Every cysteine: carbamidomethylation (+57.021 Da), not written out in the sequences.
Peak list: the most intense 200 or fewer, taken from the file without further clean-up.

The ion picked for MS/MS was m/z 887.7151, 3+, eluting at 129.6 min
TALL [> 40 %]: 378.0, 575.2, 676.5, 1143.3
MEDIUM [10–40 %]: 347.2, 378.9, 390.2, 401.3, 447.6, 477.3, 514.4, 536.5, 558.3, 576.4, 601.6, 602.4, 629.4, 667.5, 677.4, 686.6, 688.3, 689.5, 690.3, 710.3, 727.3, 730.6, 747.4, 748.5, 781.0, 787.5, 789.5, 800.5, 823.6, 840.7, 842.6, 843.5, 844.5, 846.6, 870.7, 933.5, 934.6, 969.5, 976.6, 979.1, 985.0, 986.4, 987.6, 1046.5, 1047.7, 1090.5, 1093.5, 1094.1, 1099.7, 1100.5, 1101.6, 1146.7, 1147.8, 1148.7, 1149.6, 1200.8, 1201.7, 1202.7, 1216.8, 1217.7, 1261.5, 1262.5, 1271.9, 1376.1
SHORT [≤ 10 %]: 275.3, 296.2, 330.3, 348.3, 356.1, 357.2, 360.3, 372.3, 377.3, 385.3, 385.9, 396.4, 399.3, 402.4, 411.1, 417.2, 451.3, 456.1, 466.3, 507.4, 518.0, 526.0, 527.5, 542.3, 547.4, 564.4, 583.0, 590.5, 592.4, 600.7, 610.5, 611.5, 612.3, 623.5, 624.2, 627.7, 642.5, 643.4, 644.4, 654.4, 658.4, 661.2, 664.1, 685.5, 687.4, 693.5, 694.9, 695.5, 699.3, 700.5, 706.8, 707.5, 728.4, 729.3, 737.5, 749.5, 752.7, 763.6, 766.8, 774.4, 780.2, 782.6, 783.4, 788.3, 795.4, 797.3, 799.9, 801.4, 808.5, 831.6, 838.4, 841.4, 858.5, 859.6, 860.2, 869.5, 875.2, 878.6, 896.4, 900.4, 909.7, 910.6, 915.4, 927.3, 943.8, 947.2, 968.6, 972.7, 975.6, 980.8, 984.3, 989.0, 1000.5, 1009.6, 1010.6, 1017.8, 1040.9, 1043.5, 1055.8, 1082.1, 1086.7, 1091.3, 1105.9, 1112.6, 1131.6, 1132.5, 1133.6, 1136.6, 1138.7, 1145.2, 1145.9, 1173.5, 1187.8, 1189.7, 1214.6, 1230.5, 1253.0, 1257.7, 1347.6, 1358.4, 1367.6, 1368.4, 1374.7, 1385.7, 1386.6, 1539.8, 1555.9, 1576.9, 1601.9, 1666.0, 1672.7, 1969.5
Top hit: M[Oxidation]VMVSEFFNEDDPDFDHSLDQK
Posterior probability: 0.60
Competing matches: MVM[Oxidation]VSEFFNEDDPDFDHSLDQK - 0.35
Positional isomers that this scan does not fully resolve.
Source protein: Spermidine/putrescine import ATP-binding protein PotA (potA, P69876); Residues: 338-359; Observed mass: 2660.123 Da
Ion assignments (first sequence):
275.3	y2
378.0	b3
378.9	b3 isotope
390.2	y3
477.3	b4
564.4	b5
590.5	y5
710.3	y6-NH3
727.3	y6
781.0	y13 2+
842.6	y7
969.5	b8-H2O
985.0	y16 2+
987.6	b8
1136.6	b19 2+
1230.5	b10
1257.7	y21 2+
1672.7	b14

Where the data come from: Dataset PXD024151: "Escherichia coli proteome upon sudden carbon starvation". The specimen is from Escherichia coli. The study compares the proteome of Escherichia coli in exponential growth in LB with cells that were suddenly shifted to carbon-free M9 salts for 4 hours. Each condition has two biological replicates, analysed label-free. Protease for the digest: trypsin. Spectra were recorded on LTQ Orbitrap Elite using CID fragmentation. MS2 resolution: low (0.5 m/z tolerance).